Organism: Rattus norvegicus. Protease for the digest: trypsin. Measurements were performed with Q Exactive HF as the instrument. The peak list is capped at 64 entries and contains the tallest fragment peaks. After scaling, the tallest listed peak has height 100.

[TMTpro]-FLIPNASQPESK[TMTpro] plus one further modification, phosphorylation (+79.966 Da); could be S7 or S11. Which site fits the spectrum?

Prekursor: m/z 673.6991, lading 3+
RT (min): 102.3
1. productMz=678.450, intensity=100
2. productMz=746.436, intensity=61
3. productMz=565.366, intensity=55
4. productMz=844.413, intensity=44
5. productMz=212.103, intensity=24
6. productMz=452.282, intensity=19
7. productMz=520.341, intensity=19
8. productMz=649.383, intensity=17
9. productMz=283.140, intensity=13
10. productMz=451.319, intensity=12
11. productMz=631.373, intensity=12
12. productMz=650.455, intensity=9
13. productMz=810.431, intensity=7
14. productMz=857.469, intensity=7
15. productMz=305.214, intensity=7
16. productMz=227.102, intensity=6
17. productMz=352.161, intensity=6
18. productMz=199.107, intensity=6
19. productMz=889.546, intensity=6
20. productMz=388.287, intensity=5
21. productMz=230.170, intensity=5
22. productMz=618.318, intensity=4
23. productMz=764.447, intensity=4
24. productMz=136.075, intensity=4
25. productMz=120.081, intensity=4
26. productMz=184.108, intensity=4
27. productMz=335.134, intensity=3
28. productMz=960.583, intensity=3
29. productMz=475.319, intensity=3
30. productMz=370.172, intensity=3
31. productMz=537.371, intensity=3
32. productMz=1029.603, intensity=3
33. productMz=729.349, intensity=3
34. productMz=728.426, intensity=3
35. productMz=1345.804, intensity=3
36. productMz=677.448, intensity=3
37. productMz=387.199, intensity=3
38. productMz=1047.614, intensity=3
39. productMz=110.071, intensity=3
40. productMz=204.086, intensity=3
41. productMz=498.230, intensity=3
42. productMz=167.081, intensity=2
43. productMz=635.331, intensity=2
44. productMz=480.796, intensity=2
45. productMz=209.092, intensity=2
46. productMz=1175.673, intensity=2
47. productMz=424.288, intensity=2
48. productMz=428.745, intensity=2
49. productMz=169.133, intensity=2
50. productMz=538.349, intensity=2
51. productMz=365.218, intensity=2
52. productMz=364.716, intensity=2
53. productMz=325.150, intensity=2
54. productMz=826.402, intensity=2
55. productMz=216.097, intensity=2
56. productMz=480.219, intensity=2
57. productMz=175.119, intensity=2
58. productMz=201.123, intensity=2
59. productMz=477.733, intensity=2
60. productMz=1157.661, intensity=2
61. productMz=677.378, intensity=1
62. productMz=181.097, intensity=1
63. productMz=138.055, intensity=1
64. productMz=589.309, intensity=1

On the basis of y2 at 618.318, y4 at 844.413 and b7 at 1047.614, the site that fits is S11, not S7. The site is S11, that is, [TMTpro]-FLIPNASQPES[Phospho]K[TMTpro].

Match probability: 0.99
Fragment ions: y1 (451.319) | y2 (618.318) | y4 (844.413) | b1 (452.282) | b2 (565.366) | b3 (678.450) | b5 (889.546) | b6 (960.583) | b7 (1047.614) | b8 (1175.673) | y2-H3PO4 (520.341) | y3-H3PO4 (649.383) | y3-H2O (729.349) | y4-H3PO4 (746.436) | y4-H2O (826.402) | y5-H2O²⁺ (477.733) | b7-H2O (1029.603) | b8-H2O (1157.661) | a1 (424.288) | a2 (537.371) | a3 (650.455) | internal-PN-CO (184.108) | internal-PE-CO (199.107) | internal-PE-H2O (209.092) | internal-PN (212.103) | internal-SQ (216.097) | internal-PE (227.102) | internal-PNA (283.140) | internal-PNAS (370.172) | internal-PNASQ (498.230) | imm. F (120.081) | intact tag (305.214)